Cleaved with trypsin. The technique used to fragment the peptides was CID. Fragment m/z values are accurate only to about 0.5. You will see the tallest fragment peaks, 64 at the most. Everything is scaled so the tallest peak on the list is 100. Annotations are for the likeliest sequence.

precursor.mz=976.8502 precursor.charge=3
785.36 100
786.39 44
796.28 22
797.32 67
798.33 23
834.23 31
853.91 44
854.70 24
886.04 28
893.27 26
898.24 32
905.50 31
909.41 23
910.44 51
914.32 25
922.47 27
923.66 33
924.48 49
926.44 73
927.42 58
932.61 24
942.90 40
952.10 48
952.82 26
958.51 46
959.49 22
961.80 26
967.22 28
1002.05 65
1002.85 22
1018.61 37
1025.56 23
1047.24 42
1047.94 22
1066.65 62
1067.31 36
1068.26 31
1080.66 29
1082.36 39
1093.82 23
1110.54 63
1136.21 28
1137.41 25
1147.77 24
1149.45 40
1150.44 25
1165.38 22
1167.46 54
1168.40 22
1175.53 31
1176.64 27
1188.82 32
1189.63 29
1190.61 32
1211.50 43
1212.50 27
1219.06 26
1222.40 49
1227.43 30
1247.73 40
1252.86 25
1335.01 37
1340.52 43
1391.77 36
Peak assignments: y7 (797.32) | y8 (926.44) | y9 (1025.56) | y10 (1082.36) | y16²⁺ (853.91) | y17²⁺ (910.44) | y19²⁺ (1018.61) | y20²⁺ (1067.31) | b7 (796.28) | b8 (893.27) | b11 (1222.40) | b18²⁺ (952.82) | b19²⁺ (1002.05) | b20²⁺ (1066.65) | b22²⁺ (1165.38) | b25²⁺ (1335.01) | b26²⁺ (1391.77) | y8-NH3 (909.41) | y7 13C (798.33)
Candidates:
  IHISDVMPTDLPGLEDLGVQ(+0.98)PTPLELK 90%
Observed mass: 2927.529 Da; Stretches of unproven order: I1-M7, T9-D10, P12-L17, P21-T22, P23-E25